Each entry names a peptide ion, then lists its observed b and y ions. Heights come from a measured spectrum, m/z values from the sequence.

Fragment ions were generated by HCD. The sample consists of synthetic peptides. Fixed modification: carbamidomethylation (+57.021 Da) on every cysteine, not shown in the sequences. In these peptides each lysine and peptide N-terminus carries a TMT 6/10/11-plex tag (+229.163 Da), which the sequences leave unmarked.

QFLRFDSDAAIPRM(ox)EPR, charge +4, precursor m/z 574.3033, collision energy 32
```
272.172 999 = y2
619.822 400 = b8^2
675.014 400 = b15^3
690.859 320 = b10^2
518.792 240 = b6^2
655.341 200 = b9^2
528.785 120 = y9^2
175.119 80 = y1
387.745 80 = b4^2
505.297 80 = b2
582.988 80 = b13^3
629.814 80 = y11^2
120.081 40 = Imm-F
358.229 40 = b1
747.401 40 = b11^2
```

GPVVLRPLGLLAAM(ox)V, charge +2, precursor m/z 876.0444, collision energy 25
```
817.505 999 = b14^2
743.987 638 = b13^2
708.469 340 = b12^2
265.122 170 = y2
287.192 170 = b1
336.159 149 = y3
582.381 128 = b4
851.566 128 = b6
1344.893 106 = b11
1486.967 106 = b13
407.196 85 = y4
672.950 85 = b11^2
900.522 85 = y9
1415.930 85 = b12
483.313 64 = b3
616.408 64 = b10^2
695.465 64 = b5
1169.708 64 = y11
1464.897 64 = y14
559.866 42 = b9^2
732.952 42 = y14^2
1231.809 42 = b10
```

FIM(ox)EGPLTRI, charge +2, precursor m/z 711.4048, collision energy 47
```
377.239 999 = b1
490.323 529 = b2
656.409 440 = y6
288.203 240 = y2
785.452 90 = y7
599.388 80 = y5
823.422 80 = b5
389.251 70 = y3
637.358 70 = b3
766.401 30 = b4
132.102 20 = y1
```

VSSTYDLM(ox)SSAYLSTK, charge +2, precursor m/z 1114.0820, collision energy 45
```
882.441 999 = b6
329.239 799 = b1
376.276 569 = y1
416.271 490 = b2
564.355 490 = y3
503.303 400 = b3
604.350 400 = b4
477.323 330 = y2
995.525 190 = b7
677.440 170 = y4
767.414 160 = b5
840.503 90 = y5
911.540 80 = y6
998.572 70 = y7
1085.604 30 = y8
```

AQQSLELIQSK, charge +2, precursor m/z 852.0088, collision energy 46
```
301.207 999 = b1
429.266 759 = b2
644.357 709 = b4
886.483 639 = b6
557.324 549 = b3
757.441 340 = b5
463.308 300 = y2
376.276 240 = y1
591.366 180 = y3
704.450 120 = y4
999.567 90 = b7
530.334 50 = y7^2
817.534 40 = y5
```

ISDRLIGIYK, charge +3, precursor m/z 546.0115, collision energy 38
```
539.339 999 = y2
709.445 856 = y4
376.276 673 = y1
351.211 489 = b4^2
545.313 449 = b3
647.390 285 = y9^2
822.529 224 = y5
343.254 204 = b1
935.613 204 = y6
652.423 163 = y3
492.806 143 = b7^2
549.348 122 = b8^2
407.753 82 = b5^2
464.295 82 = b6^2
630.879 82 = b9^2
430.286 61 = b2
603.874 61 = y8^2
927.582 41 = b6
1097.688 41 = b8
```

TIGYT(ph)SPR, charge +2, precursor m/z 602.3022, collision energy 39
```
175.119 999 = y1
331.218 969 = b1
501.323 729 = b3
272.172 649 = y2
444.302 539 = b2
359.204 490 = y3
664.387 370 = b4
```

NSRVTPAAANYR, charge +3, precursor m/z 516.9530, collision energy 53
```
175.119 999 = y1
344.213 739 = b1
431.245 579 = b2
294.177 330 = b3^2
478.280 220 = b7^2
665.337 220 = y6
762.389 220 = y7
594.299 180 = y5
338.182 170 = y2
394.235 150 = b5^2
523.262 120 = y4
442.761 100 = b6^2
452.225 80 = y3
587.346 70 = b3
513.798 50 = b8^2
955.552 50 = b7
884.515 30 = b6
343.711 20 = b4^2
```

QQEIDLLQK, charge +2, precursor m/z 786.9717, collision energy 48
```
358.229 999 = b1
843.441 480 = b5
486.287 460 = b2
615.330 460 = b3
376.276 340 = y1
504.334 160 = y2
617.418 80 = y3
728.414 80 = b4
730.502 40 = y4
956.525 40 = b6
845.529 20 = y5
```